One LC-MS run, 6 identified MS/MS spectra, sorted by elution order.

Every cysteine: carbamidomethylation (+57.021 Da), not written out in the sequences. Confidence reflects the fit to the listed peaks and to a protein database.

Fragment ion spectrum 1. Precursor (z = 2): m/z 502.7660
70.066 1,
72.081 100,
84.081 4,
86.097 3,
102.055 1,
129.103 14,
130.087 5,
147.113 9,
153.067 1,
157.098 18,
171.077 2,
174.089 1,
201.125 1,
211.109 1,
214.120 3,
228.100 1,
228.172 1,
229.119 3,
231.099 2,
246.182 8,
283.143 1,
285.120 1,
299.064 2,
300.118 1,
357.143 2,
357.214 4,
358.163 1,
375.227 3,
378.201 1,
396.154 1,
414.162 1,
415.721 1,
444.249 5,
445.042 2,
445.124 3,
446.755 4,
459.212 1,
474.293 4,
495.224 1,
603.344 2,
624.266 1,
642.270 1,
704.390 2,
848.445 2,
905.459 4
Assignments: 147.113 -> y1; 246.182 -> y2; 375.227 -> y3; 474.293 -> y4; 603.344 -> y5; 704.390 -> y6; 848.445 -> y8; 905.459 -> y9; 157.098 -> b2; 214.120 -> b3; 130.087 -> y1-NH3; 228.172 -> y2-H2O; 357.214 -> y3-H2O; 415.721 -> y8-H2O++; 283.143 -> b4-H2O; 129.103 -> a2; 201.125 -> int. EV-CO; 211.109 -> int. EV-H2O; 229.119 -> int. EV; 231.099 -> int. TE; 358.163 -> int. EVE; 459.212 -> int. TEVE; 72.081 -> V immonium; 84.081 -> K-NH3 immonium; 102.055 -> E immonium
Top hit: VGGSTEVEVK
Match confidence: 99%
Error: -1.1 ppm
Residues whose order the peaks leave open: none

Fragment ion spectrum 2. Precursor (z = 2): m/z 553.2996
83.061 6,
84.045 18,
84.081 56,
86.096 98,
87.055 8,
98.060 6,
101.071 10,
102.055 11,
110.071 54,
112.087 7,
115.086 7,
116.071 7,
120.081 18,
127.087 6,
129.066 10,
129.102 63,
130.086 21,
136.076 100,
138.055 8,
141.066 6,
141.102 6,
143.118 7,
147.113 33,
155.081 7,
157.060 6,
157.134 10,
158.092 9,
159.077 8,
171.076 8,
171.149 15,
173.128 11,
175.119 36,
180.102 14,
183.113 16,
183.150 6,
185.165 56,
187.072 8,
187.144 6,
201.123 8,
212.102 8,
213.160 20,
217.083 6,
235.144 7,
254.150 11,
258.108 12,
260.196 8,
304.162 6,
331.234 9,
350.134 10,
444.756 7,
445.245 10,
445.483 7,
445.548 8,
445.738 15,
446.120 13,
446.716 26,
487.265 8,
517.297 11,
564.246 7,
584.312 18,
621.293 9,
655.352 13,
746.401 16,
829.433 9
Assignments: 147.113 -> y1; 260.196 -> y2; 331.234 -> y3; 517.297 -> y5; 746.401 -> y7; 213.160 -> b2; 129.102 -> y1-H2O; 130.086 -> y1-NH3; 185.165 -> a2; 258.108 -> int. GEA; 84.045 -> E-H2O immonium; 84.081 -> K-NH3 immonium; 86.096 -> L/I immonium; 101.071 -> Q immonium; 102.055 -> E immonium
Top hit: VLM[+15.9949]TQGEALK
Match confidence: 99%
Error: -0.2 ppm
Residues whose order the peaks leave open: V1-L2, T4-Q5, G6-E7

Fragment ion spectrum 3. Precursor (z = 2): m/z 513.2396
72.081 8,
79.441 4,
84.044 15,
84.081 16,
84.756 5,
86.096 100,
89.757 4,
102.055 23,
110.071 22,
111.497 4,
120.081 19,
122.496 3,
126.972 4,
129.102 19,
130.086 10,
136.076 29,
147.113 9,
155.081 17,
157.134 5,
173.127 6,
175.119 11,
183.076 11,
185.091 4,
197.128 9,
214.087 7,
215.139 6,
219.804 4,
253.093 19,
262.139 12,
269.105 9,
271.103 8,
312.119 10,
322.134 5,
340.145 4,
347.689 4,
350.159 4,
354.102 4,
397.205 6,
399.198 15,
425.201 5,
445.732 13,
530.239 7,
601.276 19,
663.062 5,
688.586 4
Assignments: 147.113 -> y1; 262.139 -> y2; 399.198 -> y3; 530.239 -> y4; 601.276 -> y5; 183.076 -> b2; 312.119 -> b3; 425.201 -> b4; 129.102 -> y1-H2O; 130.086 -> y1-NH3; 84.044 -> a1; 155.081 -> a2; 397.205 -> a4; 253.093 -> int. HD; 269.105 -> int. MH; 340.145 -> int. AMH; 84.081 -> K-NH3 immonium; 86.096 -> L/I immonium; 102.055 -> E immonium; 110.071 -> H immonium
Top hit: [-17.0265]-QAEIAMHDK
Match confidence: 99%
Error: -0.1 ppm
Residues whose order the peaks leave open: Q1-A2

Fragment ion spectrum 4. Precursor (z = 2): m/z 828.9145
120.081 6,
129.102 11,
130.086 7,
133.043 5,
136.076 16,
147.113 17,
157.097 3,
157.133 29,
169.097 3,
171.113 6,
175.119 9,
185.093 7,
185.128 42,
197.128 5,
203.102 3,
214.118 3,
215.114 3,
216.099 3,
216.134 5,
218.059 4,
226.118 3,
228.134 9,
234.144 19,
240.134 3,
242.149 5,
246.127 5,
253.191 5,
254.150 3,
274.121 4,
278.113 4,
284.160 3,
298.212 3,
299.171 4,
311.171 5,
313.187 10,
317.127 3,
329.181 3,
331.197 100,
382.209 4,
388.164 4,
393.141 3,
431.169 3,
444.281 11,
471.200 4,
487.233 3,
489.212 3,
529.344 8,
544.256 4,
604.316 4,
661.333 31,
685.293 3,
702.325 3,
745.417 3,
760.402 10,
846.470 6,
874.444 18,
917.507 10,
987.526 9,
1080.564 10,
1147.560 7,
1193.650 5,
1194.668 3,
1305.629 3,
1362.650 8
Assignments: 175.119 -> y1; 529.344 -> y5; 745.417 -> y7; 846.470 -> y8; 917.507 -> y9; 1080.564 -> y10; 1193.650 -> y11; 216.099 -> a3; 136.076 -> Y immonium
Top hit: ADGGYLYATTDLAAVR
Match confidence: 90%
Error: -0.6 ppm
Residues whose order the peaks leave open: A1-Y5, T10-D11, L12-V15

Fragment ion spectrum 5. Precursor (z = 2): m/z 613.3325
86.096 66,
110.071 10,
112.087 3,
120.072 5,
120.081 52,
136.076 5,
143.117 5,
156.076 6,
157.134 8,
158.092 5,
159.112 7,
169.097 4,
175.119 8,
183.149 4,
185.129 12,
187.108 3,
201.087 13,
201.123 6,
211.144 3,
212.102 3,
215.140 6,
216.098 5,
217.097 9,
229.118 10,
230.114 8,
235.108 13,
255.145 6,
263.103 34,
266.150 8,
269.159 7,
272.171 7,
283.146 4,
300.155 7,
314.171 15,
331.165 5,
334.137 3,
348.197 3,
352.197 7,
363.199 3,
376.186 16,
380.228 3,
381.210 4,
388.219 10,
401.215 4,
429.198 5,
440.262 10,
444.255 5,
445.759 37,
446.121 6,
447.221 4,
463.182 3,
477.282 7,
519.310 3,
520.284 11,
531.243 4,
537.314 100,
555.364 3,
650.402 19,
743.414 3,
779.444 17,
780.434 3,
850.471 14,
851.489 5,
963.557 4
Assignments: 175.119 -> y1; 272.171 -> y2; 440.262 -> y4; 537.314 -> y5; 269.159 -> y5++; 650.402 -> y6; 779.444 -> y7; 850.471 -> y8; 963.557 -> y9; 263.103 -> b2; 376.186 -> b3; 447.221 -> b4; 158.092 -> y1-NH3; 255.145 -> y2-NH3; 520.284 -> y5-NH3; 235.108 -> a2; 348.197 -> a3; 157.134 -> int. LA-CO; 169.097 -> int. PA; 183.149 -> int. IP-CO; 185.129 -> int. LA; 201.087 -> int. AE; 201.123 -> int. DL-CO; 211.144 -> int. IP; 229.118 -> int. DL; 266.150 -> int. PPA; 300.155 -> int. DLA; 314.171 -> int. LAE; 429.198 -> int. DLAE; 86.096 -> L/I immonium; 112.087 -> R-NH3 immonium; 120.081 -> F immonium
Top hit: FDLAEIPPAPR
Match confidence: 99%
Error: +0.1 ppm
Residues whose order the peaks leave open: F1-D2, P8-A9

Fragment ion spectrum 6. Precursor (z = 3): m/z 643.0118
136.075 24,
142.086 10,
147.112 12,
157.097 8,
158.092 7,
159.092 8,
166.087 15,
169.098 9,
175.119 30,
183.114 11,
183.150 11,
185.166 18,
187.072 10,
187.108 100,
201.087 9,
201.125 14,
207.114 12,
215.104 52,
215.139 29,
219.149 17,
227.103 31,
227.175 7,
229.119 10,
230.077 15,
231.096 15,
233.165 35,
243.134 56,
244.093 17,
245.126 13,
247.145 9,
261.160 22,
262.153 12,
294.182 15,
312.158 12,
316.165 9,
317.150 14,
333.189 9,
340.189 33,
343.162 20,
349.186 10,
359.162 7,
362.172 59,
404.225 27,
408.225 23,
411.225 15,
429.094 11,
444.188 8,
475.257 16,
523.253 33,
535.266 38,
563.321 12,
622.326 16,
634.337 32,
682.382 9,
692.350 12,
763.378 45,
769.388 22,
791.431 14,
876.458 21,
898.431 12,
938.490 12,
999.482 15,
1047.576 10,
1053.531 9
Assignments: 175.119 -> y1; 262.153 -> y2; 333.189 -> y3; 404.225 -> y4; 535.266 -> y5; 634.337 -> y6; 763.378 -> y7; 876.458 -> y8; 243.134 -> b2; 938.490 -> b9; 158.092 -> y1-NH3; 245.126 -> y2-NH3; 316.165 -> y3-NH3; 215.139 -> a2; 340.189 -> int. PEI; 411.225 -> int. PEIA
Top hit: IEVPEIAEGLIEVMAASR
Match confidence: 99%
Error: +0.2 ppm
Residues whose order the peaks leave open: I1-E2, V3-G9

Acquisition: Digestion was done with trypsin. Mass spectrometer: Q Exactive. Fragmentation method: HCD.